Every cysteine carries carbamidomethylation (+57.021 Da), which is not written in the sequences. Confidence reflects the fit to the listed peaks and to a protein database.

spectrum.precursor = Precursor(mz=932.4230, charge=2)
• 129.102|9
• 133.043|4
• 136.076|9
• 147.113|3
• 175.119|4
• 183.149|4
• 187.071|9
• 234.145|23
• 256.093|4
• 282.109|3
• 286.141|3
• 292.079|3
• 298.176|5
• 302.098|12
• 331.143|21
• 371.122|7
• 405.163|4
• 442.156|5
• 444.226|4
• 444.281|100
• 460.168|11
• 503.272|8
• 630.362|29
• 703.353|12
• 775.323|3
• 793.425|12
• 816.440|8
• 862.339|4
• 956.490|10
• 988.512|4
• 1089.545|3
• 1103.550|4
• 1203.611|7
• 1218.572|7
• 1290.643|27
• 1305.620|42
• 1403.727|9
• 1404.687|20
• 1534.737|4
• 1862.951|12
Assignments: 129.102 y1-H2O, 136.076 imm. Y, 147.113 y1, 187.071 GE internal, 234.145 y2, 256.093 b3-H2O, 286.141 GEV internal, 298.176 PIS internal, 302.098 DGE internal, 442.156 b5-H2O, 444.281 y4, 460.168 b5, 630.362 y5, 793.425 y6, 956.490 y7, 1103.550 y8, 1218.572 y9, 1305.620 y10, 1404.687 y11
Candidates:
1) ASDGEVSDFYYWPISK, probability 0.99
Modifications: none; Molecular formula: C87H118N18O28; Calculated monoisotopic mass: 1862.8363 Da; Precursor error: -2.6 ppm; Explained intensity: 67%; Bonds covered: 10 of 15; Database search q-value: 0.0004; Source protein: Nudix hydrolase domain-containing protein (NEMVEDRAFT_v1g80173, A7RFF7); Residues: 242-257; Species: Nematostella vectensis

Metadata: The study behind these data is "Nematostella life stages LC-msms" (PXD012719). Sample origin: Nematostella vectensis. The digestion used trypsin. Mass spectrometer: Q Exactive. Multiply charged fragments may be listed at their singly charged m/z, since the data were charge-deconvoluted.